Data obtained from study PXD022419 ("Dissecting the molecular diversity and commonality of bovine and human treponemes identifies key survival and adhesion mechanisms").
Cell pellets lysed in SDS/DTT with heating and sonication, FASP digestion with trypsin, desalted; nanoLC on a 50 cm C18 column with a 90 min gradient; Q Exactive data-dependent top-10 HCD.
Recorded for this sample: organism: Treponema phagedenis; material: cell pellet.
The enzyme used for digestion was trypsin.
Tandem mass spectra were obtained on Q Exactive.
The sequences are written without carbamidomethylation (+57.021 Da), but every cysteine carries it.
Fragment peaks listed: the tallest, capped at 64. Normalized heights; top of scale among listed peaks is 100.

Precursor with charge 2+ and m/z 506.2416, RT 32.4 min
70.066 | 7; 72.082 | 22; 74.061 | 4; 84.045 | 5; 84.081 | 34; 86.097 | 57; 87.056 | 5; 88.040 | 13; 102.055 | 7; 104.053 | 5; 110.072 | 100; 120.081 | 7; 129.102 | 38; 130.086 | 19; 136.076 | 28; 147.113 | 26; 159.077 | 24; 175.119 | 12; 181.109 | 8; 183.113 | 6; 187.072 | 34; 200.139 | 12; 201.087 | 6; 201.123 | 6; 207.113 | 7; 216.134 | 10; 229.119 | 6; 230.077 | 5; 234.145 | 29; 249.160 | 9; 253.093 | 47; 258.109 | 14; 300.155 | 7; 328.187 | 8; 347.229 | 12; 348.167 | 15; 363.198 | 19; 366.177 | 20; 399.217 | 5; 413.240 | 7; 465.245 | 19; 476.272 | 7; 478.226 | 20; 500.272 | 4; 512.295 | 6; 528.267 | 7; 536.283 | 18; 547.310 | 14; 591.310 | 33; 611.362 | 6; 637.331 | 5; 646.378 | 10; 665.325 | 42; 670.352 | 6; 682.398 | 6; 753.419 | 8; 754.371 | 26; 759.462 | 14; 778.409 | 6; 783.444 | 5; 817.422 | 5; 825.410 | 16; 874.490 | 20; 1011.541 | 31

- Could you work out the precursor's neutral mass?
  First m/z − 1.00728, then × 2: 1010.469 Da.

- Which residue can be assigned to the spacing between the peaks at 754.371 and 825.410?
  The residue matching the gap of 71.039 is alanine (A), residue mass 71.037.

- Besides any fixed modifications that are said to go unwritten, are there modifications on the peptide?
  No, there is none to report.

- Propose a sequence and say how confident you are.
  - DAAYLDTSR: 0.99

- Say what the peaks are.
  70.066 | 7 ?; 72.082 | 22 ?; 74.061 | 4 imm. T; 84.045 | 5 ?; 84.081 | 34 ?; 86.097 | 57 imm. L/I; 87.056 | 5 ?; 88.040 | 13 a1; 102.055 | 7 ?; 104.053 | 5 ?; 110.072 | 100 ?; 120.081 | 7 ?; 129.102 | 38 ?; 130.086 | 19 ?; 136.076 | 28 imm. Y; 147.113 | 26 ?; 159.077 | 24 a2; 175.119 | 12 y1; 181.109 | 8 ?; 183.113 | 6 ?; 187.072 | 34 b2; 200.139 | 12 ?; 201.087 | 6 ?; 201.123 | 6 ?; 207.113 | 7 ?; 216.134 | 10 ?; 229.119 | 6 ?; 230.077 | 5 ?; 234.145 | 29 ?; 249.160 | 9 ?; 253.093 | 47 ?; 258.109 | 14 b3; 300.155 | 7 ?; 328.187 | 8 ?; 347.229 | 12 ?; 348.167 | 15 ?; 363.198 | 19 y3; 366.177 | 20 ?; 399.217 | 5 ?; 413.240 | 7 ?; 465.245 | 19 ?; 476.272 | 7 ?; 478.226 | 20 y4; 500.272 | 4 ?; 512.295 | 6 ?; 528.267 | 7 ?; 536.283 | 18 ?; 547.310 | 14 ?; 591.310 | 33 y5; 611.362 | 6 ?; 637.331 | 5 ?; 646.378 | 10 ?; 665.325 | 42 ?; 670.352 | 6 ?; 682.398 | 6 ?; 753.419 | 8 ?; 754.371 | 26 y6; 759.462 | 14 ?; 778.409 | 6 ?; 783.444 | 5 ?; 817.422 | 5 ?; 825.410 | 16 y7; 874.490 | 20 ?; 1011.541 | 31 ?
Probably mixed in: HDIVAELSK (2+), giving 147.113: y1; 234.145: y2; 253.093: b2; 347.229: y3; 366.177: b3; 465.245: b4; 476.272: y4; 536.283: b5; 547.310: y5; 646.378: y6; 665.325: b6; 759.462: y7; 778.409: b7; 874.490: y8